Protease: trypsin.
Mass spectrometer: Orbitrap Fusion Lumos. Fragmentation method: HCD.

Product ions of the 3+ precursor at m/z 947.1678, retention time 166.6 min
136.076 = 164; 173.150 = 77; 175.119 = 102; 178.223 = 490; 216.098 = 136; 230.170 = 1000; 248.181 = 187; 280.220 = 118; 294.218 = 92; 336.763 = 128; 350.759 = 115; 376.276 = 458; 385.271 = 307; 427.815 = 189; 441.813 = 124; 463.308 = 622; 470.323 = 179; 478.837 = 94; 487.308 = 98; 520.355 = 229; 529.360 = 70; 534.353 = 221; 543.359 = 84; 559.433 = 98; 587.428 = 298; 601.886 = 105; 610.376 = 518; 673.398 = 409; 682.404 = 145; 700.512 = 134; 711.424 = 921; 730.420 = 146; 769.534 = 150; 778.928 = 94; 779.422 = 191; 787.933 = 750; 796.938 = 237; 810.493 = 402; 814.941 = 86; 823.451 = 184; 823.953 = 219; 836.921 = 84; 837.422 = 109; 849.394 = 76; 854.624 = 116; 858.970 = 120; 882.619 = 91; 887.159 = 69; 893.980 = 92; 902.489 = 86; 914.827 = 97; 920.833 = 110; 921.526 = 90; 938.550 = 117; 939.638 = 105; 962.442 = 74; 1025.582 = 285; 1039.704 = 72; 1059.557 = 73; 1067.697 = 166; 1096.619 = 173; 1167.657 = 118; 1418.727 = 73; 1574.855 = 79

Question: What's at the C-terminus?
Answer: K = lysine.

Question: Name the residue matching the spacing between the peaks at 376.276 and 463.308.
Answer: A residue mass of 87.032, that of serine (S), matches the observed gap of 87.032.

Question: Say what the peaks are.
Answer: 376.276 is y1 +K(+229.16) | 463.308 is y2 +S | 610.376 is y3 +F | 711.424 is y4 +T | 810.493 is y5 +V | 938.550 is y6 +Q | 1025.582 is y7 +S | 1096.619 is y8 +A | 1167.657 is y9 +A | 587.428 is b1 +(+229.16)-K(+229.16) | 294.218 is b1++ | 700.512 is b2 +L | 350.759 is b2++ | 836.921 is b10++ | 921.526 is y6-NH3 | 769.534 is b3-H3PO4 | 385.271 is b3-H3PO4++ | 882.619 is b4-H3PO4 | 441.813 is b4-H3PO4++ | 939.638 is b5-H3PO4 | 470.323 is b5-H3PO4++ | 1067.697 is b6-H3PO4 | 534.353 is b6-H3PO4++ | 673.398 is b8-H3PO4++ | 730.420 is b9-H3PO4++ | 1574.855 is b10-H3PO4 | 787.933 is b10-H3PO4++ | 823.451 is b11-H3PO4++ | 858.970 is b12-H3PO4++ | 902.489 is b13-H3PO4++ | 559.433 is a1 | 216.098 is int(SQ) | 136.076 is imm(Y) | 230.170 is intact tag | 823.953 is b11-H3PO4++ isotope | 837.422 is b10++ isotope

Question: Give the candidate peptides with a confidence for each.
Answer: {"(+229.16)-K(+229.16)LS(+79.97)IGQYDNDAASQVTFSK(+229.16)": "high, 99%"}

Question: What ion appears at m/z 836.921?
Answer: The peak at m/z 836.921 comes from b10++, that is, the first 10 residues (KLSIGQYDND), charge 2+.